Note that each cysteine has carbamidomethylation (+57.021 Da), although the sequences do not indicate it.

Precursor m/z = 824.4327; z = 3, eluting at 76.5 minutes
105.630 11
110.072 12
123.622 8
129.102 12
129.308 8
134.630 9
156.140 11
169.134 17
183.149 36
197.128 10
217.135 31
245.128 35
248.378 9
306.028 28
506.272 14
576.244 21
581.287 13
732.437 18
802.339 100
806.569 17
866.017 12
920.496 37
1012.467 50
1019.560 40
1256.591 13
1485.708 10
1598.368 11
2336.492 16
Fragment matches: y_7 802.34, y_9 1012.47, b_10 1019.56, b_9 920.50, internal PF 245.13, internal PF-28 217.14, y_5 576.24, b_7 732.44, a_2 169.13, b_5 506.27, y_11 1256.59, y_1-18 129.10, H immonium 110.07, b_2 197.13
Matches:
#1 [Delta:H(2)C(2)]-AVVH[Oxidation]GILMGVPVPFPIPEPDGCK (confidence 40%)
Observed mass: 2470.276 Da

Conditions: Source species: Homo sapiens. The study asks whether proteolytic degradation of podocyte cytoskeletal proteins in kidneys donated after brain death relates to post-transplant graft dysfunction. Pooled donor kidney biopsies from suboptimal and good outcome groups were separated by SDS-PAGE, and gel lanes were cut into slices for protein topography and migration analysis (PROTOMAP). Each pool was run in two aliquot lanes. Biopsies homogenised in RIPA with inhibitors; pools of five per outcome separated by SDS-PAGE, lanes cut into horizontal slices, in-gel reduction, alkylation and trypsin digestion; nano-UHPLC-MS/MS on Q Exactive HF, label-free. The sample: run type: fraction series; material: kidney cortex biopsy, pooled; fraction: gel slice 21. Digestion was done with trypsin. The mass spectrometer was Q Exactive HF.